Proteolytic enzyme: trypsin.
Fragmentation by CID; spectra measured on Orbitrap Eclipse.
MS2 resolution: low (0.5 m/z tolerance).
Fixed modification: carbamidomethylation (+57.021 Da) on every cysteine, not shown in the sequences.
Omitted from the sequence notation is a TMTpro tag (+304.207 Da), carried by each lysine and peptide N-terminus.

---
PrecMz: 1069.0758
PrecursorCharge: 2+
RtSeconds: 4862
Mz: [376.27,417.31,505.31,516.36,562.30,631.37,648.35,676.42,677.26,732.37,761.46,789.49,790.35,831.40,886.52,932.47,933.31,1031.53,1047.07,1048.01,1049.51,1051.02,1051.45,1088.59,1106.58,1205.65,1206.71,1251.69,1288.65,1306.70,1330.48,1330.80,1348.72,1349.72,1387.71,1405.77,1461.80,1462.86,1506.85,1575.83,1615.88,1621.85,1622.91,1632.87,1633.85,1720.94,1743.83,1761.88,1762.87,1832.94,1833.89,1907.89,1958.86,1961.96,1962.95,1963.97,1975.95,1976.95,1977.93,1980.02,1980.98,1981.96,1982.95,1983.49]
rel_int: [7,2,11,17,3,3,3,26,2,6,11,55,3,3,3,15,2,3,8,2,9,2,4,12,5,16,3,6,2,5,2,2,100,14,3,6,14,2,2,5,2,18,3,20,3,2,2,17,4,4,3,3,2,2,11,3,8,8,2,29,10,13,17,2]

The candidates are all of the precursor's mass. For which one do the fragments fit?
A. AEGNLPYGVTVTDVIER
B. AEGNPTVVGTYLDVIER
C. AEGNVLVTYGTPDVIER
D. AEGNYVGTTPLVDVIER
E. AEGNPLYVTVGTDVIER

AEGNLPYGVTVTDVIER, listed as A. Matched b and y ion counts: 30 for A, 16 for B, 20 for C, 16 for D and 24 for E.

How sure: 0.99
Labelled peaks:
417.31 → y3
516.36 → y4
631.37 → y5
732.37 → y6
831.40 → y7
932.47 → y8
1088.59 → y10
1251.69 → y11
1348.72 → y12
1461.80 → y13
1575.83 → y14
1632.87 → y15
1761.88 → y16
376.27 → b1
505.31 → b2
562.30 → b3
676.42 → b4
789.49 → b5
886.52 → b6
1049.51 → b7
1106.58 → b8
1205.65 → b9
1306.70 → b10
1405.77 → b11
1506.85 → b12
1621.85 → b13
1720.94 → b14
1962.95 → b16
1330.80 → y12-18
1615.88 → y15-17
1743.83 → y16-18
1288.65 → b10-18
1387.71 → b11-18
648.35 → a4
761.46 → a5
677.26 → b4+i
790.35 → b5+i
933.31 → y8+i
1206.71 → b9+i
1349.72 → y12+i
1462.86 → y13+i
1622.91 → b13+i
1633.85 → y15+i
1762.87 → y16+i
1963.97 → b16+i